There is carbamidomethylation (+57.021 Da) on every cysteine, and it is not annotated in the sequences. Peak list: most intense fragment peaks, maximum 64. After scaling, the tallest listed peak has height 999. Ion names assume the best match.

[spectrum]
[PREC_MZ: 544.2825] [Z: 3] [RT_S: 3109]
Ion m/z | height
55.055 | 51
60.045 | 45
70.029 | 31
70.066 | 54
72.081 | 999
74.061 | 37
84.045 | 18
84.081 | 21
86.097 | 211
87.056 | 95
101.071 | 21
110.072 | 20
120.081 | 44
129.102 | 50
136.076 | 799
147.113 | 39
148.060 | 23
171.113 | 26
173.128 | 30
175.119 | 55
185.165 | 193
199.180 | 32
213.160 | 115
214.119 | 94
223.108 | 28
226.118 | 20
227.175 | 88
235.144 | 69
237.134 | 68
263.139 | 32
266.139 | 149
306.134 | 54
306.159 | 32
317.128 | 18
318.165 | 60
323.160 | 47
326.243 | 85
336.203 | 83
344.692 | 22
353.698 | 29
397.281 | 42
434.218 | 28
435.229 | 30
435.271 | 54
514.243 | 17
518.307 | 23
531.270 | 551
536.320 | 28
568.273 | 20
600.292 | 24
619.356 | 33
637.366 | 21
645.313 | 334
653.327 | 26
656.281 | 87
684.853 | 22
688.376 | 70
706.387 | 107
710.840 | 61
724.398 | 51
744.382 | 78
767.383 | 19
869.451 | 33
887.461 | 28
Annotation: y1 +R 175.119; y2 +M 306.159; y3 +Q 434.218; y4 +P 531.270; y4^2 266.139; y5 +N 645.313; y5^2 323.160; y6 +V 744.382; b2 +VH 237.134; b3 +V 336.203; b4 +V 435.271; b5 +T 536.320; b6 +T 637.366; b7 +S 724.398; b8 +Y 887.461; y4-NH3 514.243; b5-H2O 518.307; b6-H2O 619.356; b7-H2O 706.387; b7-H2O^2 353.698; b8-H2O 869.451; b8-H2O^2 435.229; internal-VN 214.119; internal-PQ 226.118; internal-YV-CO 235.144; internal-YV 263.139; immonium S 60.045; immonium P 70.066; immonium V 72.081; immonium T 74.061; immonium Q-NH3 84.045; immonium N 87.056; immonium Q 101.071; immonium H 110.072; immonium Y 136.076
Peptide: VHVVTTSYVNPQMR (0.99)
PTMs: none; Formula: C71H115N21O21S; Explained intensity: 72%; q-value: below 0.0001; Order not fixed by the main ion series: V1-H2

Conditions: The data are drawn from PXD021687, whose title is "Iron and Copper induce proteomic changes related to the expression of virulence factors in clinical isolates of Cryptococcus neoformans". This sample is of Cryptococcus neoformans VNI origin. The study asks how combined iron and copper exposure changes the cytoplasmic proteome of two clinical isolates of Cryptococcus neoformans var. grubii VNI with high and low pathogenicity. Each isolate was grown in minimal medium with or without 50 µM iron plus 500 µM copper, in four biological replicates, and the conditions were compared by label-free quantitative proteomics. For digestion, trypsin was used. Spectra were acquired on Q Exactive HF.